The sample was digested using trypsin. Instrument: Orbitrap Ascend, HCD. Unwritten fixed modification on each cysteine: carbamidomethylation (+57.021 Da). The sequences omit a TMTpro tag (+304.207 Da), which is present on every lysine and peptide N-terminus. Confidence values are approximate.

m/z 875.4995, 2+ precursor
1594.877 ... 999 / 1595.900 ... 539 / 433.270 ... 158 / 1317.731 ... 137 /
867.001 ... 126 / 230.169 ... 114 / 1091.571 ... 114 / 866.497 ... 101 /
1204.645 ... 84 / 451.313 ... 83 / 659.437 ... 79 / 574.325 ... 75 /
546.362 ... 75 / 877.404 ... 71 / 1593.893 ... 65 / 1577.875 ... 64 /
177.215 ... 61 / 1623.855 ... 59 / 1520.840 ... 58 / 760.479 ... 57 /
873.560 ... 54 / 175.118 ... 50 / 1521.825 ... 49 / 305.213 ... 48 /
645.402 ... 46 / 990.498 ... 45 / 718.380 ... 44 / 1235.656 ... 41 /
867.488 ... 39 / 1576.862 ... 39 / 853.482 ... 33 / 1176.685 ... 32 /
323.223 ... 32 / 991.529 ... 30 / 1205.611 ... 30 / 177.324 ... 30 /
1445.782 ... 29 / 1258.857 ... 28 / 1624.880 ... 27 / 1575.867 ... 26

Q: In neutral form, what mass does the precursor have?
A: 1748.984 Da, the result of (m/z minus 1.00728) times 2.

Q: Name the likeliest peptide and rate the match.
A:
#1 QLLTLSSELSQAR	99%

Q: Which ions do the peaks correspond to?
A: y1 (175.118) | whole tag (305.213) | b1 (433.270) | b2 (546.362) | y5 (574.325) | b3 (659.437) | b4 (760.479) | precursor-H2O++ (866.497) | precursor-NH3++ (867.001) | b5 (873.560) | y9 (990.498) | y10 (1091.571) | b8 (1176.685) | y11 (1204.645) | y12 (1317.731) | b12 (1575.867) | b12 isotope (1576.862) | b12 2nd isotope (1577.875)

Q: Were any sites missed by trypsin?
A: None.

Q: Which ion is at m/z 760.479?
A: The annotation at m/z 760.479 is b4, which stands for the first 4 residues (QLLT), charge 1+.